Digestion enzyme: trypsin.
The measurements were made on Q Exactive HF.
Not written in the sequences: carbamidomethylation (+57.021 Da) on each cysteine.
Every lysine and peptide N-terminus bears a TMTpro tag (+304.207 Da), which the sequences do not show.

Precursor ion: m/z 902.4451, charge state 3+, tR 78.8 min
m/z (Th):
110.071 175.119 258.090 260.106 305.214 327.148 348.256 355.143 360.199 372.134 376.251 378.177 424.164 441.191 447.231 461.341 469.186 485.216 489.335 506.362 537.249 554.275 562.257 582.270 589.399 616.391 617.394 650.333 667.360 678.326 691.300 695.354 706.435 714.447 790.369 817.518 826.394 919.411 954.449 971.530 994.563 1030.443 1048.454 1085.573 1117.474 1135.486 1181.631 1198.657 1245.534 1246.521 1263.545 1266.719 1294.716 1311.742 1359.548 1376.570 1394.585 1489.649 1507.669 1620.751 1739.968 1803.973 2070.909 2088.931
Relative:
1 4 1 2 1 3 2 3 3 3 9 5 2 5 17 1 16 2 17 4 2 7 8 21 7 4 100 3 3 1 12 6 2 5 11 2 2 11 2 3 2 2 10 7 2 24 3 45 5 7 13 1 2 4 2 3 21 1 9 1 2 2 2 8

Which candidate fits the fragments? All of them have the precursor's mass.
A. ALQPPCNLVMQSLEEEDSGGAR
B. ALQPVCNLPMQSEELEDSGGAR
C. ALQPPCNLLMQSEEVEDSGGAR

Choose C, ALQPPCNLLMQSEEVEDSGGAR. Ion types: b and y; matched: 15 for A, 10 for B and 22 for C.

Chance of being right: 99%
Matched peaks: {"b3": 617.394, "b8": 1198.657, "y11": 1135.486, "int PPCNL": 582.270, "y13": 1394.585, "b2": 489.335, "y5": 447.231, "int PPCN": 469.186, "y12": 1263.545, "y7": 691.300, "y8": 790.369, "y9": 919.411, "y10": 1048.454, "y14": 1507.669, "b1": 376.251, "y19": 2088.931, "y6": 562.257, "a3": 589.399, "y12-NH3": 1246.521, "b7": 1085.573, "int PPCNLL": 695.354, "b4": 714.447, "y12-H2O": 1245.534, "y1": 175.119, "b9": 1311.742, "b6": 971.530, "int PPC": 355.143, "b8-NH3": 1181.631, "y4": 360.199, "y13-H2O": 1376.570, "int PCN": 372.134, "int PCNL": 485.216, "y11-H2O": 1117.474, "y19-H2O": 2070.909, "b9-NH3": 1294.716, "int MQ": 260.106, "y10-H2O": 1030.443, "a1": 348.256, "whole tag": 305.214, "y14-H2O": 1489.649, "a2": 461.341, "int PC": 258.090, "y15": 1620.751}